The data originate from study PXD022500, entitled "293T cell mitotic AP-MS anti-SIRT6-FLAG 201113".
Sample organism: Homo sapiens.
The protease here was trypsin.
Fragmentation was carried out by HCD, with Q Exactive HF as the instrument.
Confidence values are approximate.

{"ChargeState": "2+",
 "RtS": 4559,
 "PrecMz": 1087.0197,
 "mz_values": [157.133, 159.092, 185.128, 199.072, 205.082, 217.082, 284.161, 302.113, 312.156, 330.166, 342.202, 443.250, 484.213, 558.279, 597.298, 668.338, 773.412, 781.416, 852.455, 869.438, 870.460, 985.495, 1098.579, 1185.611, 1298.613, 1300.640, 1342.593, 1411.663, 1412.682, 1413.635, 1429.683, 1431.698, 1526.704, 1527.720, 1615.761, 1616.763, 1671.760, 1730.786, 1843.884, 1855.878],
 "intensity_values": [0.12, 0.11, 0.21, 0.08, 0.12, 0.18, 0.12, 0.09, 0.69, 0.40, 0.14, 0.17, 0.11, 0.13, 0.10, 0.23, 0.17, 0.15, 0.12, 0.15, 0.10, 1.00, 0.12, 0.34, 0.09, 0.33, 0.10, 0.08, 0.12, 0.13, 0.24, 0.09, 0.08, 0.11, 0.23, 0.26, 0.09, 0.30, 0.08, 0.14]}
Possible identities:
  DTILDWEDSLPDRDLALAD (confidence 99%)
Mods: none | Error: +1.2 ppm | Backbone bonds with an ion: 13 of 18 | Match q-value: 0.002 | From protein: NAD-dependent protein deacylase sirtuin-6 (SIRT6, Q8N6T7) | Location: 183-201 | Neutral mass: 2172.025 Da
Peak identities:
y2+: 205.082
y7+: 773.412
y9+: 985.495
y10+: 1098.579
y11+: 1185.611
y12+: 1300.640
y13+: 1429.683
y14+: 1615.761
y15+: 1730.786
y16+: 1843.884
b2+: 217.082
b3+: 330.166
b4+: 443.250
b5+: 558.279
b14+: 1671.760
b16+: 1855.878
y13-H2O+: 1411.663
b2-H2O+: 199.072
b3-H2O+: 312.156
int. LA-CO: 157.133
int. LA: 185.128
int. DW: 302.113
int. ILD: 342.202
int. PDRD: 484.213
int. PDRDL: 597.298
int. PDRDLA: 668.338
imm(W): 159.092
y14+ isotope: 1616.763